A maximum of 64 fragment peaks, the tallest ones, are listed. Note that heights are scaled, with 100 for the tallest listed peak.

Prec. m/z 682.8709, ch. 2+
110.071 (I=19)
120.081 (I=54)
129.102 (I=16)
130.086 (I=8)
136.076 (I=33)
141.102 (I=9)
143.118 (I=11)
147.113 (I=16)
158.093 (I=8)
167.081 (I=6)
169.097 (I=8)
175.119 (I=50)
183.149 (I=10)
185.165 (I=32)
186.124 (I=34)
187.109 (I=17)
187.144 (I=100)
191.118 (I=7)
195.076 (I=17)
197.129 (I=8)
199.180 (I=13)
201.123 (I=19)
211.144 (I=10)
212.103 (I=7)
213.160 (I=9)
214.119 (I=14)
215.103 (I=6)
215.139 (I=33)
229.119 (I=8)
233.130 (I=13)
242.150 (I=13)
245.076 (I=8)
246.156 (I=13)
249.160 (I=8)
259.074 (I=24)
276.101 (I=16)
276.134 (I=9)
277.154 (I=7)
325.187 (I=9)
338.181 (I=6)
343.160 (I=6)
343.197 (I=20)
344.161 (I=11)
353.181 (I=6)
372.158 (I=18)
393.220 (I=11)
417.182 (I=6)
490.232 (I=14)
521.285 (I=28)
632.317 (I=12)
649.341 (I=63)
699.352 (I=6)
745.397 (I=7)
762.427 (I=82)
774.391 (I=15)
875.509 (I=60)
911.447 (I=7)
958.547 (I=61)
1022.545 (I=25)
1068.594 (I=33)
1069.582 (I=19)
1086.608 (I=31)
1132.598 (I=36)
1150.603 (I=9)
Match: TLQM[Oxidation]IIQQFAR (near certain)
Molecular formula: C60H101N17O17S; Theoretical neutral mass: 1363.7282 Da; Precursor error: -0.7 ppm; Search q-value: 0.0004; Precursor neutral mass: 1363.727 Da; Residues the ladder does not order: T1-L2
Labelled peaks:
120.081: F immonium
158.093: y1-NH3
175.119: y1
187.144: a2
197.129: b2-H2O
215.139: b2
242.150: internal LQ
246.156: y2
276.101: internal QM[Oxidation]
276.134: internal QF
325.187: b3-H2O
343.197: b3
393.220: y3
490.232: b4
521.285: y4
632.317: y5-NH3
649.341: y5
745.397: y6-NH3
762.427: y6
875.509: y7
958.547: y8-CH4SO
1022.545: y8
1086.608: y9-CH4SO
1150.603: y9

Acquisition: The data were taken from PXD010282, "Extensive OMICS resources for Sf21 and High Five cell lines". The study covers Spodoptera frugiperda and Trichoplusia ni. Conditions of this sample: strain: Sf21; material: cells; extract: tryptic peptides, high pH reversed-phase prefractionated; method: MaxQuant Andromeda peak list, HCD FTMS. Enzyme used for proteolysis: trypsin. Peaks come from MaxQuant's processed lists, in which most multiply charged fragments are given as 1+.